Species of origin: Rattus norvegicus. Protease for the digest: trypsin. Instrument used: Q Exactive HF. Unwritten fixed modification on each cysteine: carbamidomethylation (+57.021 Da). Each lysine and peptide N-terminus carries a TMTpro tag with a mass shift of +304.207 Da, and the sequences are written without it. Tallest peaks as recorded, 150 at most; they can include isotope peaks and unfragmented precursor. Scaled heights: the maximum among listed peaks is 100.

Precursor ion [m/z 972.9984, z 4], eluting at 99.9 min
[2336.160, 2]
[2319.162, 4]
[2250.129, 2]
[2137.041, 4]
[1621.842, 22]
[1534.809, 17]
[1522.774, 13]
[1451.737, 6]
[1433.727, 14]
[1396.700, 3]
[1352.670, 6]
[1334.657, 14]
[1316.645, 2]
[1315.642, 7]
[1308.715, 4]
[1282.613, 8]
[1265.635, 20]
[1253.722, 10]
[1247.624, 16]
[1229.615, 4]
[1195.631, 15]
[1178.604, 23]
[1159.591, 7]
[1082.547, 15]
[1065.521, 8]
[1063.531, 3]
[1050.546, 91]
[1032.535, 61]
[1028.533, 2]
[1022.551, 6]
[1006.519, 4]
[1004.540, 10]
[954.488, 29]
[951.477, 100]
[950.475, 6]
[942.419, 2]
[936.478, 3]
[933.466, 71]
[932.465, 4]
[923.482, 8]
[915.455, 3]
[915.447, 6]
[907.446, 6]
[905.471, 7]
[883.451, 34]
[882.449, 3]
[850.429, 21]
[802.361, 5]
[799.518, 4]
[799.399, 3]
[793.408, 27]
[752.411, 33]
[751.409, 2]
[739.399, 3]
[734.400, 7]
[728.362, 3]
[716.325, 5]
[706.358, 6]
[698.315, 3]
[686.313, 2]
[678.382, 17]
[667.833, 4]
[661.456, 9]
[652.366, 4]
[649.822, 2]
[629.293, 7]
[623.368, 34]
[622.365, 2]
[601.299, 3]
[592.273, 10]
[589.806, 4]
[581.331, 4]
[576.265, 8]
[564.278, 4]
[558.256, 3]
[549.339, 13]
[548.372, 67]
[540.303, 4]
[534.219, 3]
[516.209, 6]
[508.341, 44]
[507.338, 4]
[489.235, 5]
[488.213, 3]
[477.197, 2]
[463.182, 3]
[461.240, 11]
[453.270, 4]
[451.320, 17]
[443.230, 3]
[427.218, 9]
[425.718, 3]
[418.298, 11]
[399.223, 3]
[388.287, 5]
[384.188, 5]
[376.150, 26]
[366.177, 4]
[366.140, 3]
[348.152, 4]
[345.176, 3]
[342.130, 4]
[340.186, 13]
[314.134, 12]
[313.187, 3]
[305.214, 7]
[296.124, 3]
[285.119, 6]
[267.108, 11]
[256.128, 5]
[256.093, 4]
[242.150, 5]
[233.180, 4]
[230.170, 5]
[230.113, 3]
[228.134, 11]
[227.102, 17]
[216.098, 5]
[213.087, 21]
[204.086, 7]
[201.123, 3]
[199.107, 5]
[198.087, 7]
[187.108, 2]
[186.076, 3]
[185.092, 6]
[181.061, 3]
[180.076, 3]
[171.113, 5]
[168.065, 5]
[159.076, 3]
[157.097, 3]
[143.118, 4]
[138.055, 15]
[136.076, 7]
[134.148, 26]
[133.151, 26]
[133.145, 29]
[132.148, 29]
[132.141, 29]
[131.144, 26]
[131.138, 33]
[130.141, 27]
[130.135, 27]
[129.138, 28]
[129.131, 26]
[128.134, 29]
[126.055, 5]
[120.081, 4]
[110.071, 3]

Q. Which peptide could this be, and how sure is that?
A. {"LMEDGTVQSSVAVGTPDYISPEILQAMEDGK": "99%"}

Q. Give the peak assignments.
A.
b6	951.477
b7	1050.546
b6-H2O	933.466
b7-H2O	1032.535
y2	508.341
y3	623.368
y5	883.451
tag reporter	131.138
y4	752.411
tag reporter	132.148
y6	954.488
tag reporter	128.134
tag reporter	133.145
tag reporter	132.141
tag reporter	129.138
tag reporter	130.135
tag reporter	130.141
b4	793.408
tag reporter	131.144
tag reporter	129.131
tag reporter	133.151
int. PDY	376.150
tag reporter	134.148
b8	1178.604
b13	1621.842
b5	850.429
int. PD	213.087
b9	1265.635
y11	1534.809
y1	451.320
b3	678.382
int. PE	227.102
b9-H2O	1247.624
y8	1195.631
y7	1082.547
b11-H2O	1433.727
b10-H2O	1334.657
int. PEI	340.186
b12	1522.774
b2	549.339
int. TPD	314.134
b1	418.298
int. VQ	228.134
int. YISP	461.240
int. ISPE	427.218
int. PDYIS	576.265
y7-NH3	1065.521
a6	923.482
int. QS-H2O	198.087
imm(Y)	136.076
cleaved tag	305.214
y4-H2O	734.400
b11	1451.737
int. SP	185.092
b10	1352.670
a7	1022.551
int. LQ	242.150
int. PDYI	489.235
int. TP	199.107
int. GTP	256.128
int. QS	216.098
int. VA	171.113
b18-H2O	2137.041
y8-NH3++	589.806
y9	1308.715
int. PEIL	453.270
int. VA-CO	143.118
int. PEILQ	581.331
int. PEILQA	652.366
y6-H2O	936.478
int. TPD-H2O	296.124
int. SSVA	345.176
int. GT	159.076
int. TV	201.123
int. LQA	313.187
int. VG	157.097
int. SV	187.108
b19-H2O	2250.129
int. TPDY	477.197

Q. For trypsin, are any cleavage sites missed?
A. No, none.

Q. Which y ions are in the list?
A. y1, y2, y3, y4, y5, y6, y7, y8, y9 and y11.